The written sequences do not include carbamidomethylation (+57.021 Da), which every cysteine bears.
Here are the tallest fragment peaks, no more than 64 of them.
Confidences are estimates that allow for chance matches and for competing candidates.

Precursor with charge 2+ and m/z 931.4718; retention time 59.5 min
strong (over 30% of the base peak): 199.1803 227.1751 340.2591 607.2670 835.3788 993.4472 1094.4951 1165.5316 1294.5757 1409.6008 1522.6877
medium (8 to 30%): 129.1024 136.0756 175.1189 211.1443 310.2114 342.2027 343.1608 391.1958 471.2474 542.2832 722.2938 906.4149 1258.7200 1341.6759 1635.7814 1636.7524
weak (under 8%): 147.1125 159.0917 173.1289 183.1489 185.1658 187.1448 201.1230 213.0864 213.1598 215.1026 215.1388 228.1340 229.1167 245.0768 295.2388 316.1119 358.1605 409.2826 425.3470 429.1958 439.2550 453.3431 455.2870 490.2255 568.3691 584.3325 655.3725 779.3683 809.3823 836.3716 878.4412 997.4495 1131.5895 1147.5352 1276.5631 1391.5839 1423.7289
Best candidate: ILLLDEATSALDSESER (50%) / LLLLDEATSALDSESER (50%)
Mass alone cannot separate the I and L versions.
Measured neutral mass: 1860.929 Da
Peak identities (best match): y1 175.1189 | a2 199.1803 | int. LD-CO 201.1230 | b2 227.1751 | int. LD 229.1167 | int. DE 245.0768 | int. DEA 316.1119 | b3 340.2591 | int. LLD 342.2027 | int. LDE 358.1605 | y3 391.1958 | a4 425.3470 | int. LDEA 429.1958 | b4 453.3431 | int. LLLD 455.2870 | int. LLDE 471.2474 | b5 568.3691 | y5 607.2670 | y6 722.2938 | y15-H2O++ 809.3823 | y7 835.3788 | y8 906.4149 | y9 993.4472 | y10 1094.4951 | y11 1165.5316 | y12-H2O 1276.5631 | y12 1294.5757 | y13-H2O 1391.5839 | y13 1409.6008 | y14 1522.6877 | y15 1635.7814

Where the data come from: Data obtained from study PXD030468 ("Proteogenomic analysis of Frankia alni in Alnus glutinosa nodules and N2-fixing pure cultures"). Sample details: organism: Frankia alni; strain: ACN14a. Proteins were subjected to digestion with trypsin. Instrument used: Q Exactive HF.